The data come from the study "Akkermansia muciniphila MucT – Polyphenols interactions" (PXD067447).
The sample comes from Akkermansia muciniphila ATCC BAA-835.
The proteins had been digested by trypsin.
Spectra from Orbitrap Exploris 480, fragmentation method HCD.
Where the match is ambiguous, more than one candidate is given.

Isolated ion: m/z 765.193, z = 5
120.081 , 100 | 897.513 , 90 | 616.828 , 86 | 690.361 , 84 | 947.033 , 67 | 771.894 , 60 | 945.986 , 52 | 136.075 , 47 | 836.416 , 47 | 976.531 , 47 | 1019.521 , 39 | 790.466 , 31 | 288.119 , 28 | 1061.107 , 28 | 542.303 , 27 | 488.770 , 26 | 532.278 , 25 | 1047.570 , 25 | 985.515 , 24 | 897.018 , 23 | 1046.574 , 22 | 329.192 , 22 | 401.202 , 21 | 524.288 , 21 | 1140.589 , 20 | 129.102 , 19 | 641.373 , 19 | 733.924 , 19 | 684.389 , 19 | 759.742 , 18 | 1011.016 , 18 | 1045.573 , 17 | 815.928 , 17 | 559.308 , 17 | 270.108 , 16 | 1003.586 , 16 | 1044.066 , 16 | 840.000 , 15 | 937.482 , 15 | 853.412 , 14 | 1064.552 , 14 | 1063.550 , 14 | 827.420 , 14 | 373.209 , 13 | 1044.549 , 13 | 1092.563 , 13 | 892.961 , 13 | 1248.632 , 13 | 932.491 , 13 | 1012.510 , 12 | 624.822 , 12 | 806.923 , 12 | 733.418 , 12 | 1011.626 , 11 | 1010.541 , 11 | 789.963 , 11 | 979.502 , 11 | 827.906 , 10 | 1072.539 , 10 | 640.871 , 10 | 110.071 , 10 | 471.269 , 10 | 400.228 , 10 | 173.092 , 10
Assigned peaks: 120.081 [F immonium], 616.828 [y_13++], 690.361 [y_14++], 771.894 [y_15++], 945.986 [b_16++], 136.075 [Y immonium], 836.416 [y_16++], 976.531 [y_10], 1019.521 [b_17++], 542.303 [y_6], 488.770 [y_10++], 1047.570 [y_11], 985.515 [b_8], 329.192 [y_3], 524.288 [y_11++], 1140.589 [b_19++], 641.373 [y_7], 815.928 [b_14++], 1044.549 [a_9], 892.961 [y_17++], 806.923 [b_14-H2O++], 827.906 [y_16-NH3++], 1072.539 [b_9], 110.071 [H immonium], 471.269 [y_5], 400.228 [y_4]
Leading candidate: MDLVQREISKETVTPYFIEYFGQAPTHVAAAPGR
Posterior probability: 90%
Mods: none
Theoretical neutral mass: 3820.9247 Da
Share of listed intensity explained: 53%
Bond coverage: 16 of 33
Protein: Galactokinase (Amuc_0969, B2UQR6)
Observed mass: 3820.929 Da
Probably mixed in: FVLKEPMSLPSPIYMPIDSK (3+), giving 559.308 [y_5], 853.412 [y_7], 932.491 [b_8], 1045.573 [b_9], 1063.550 [y_9]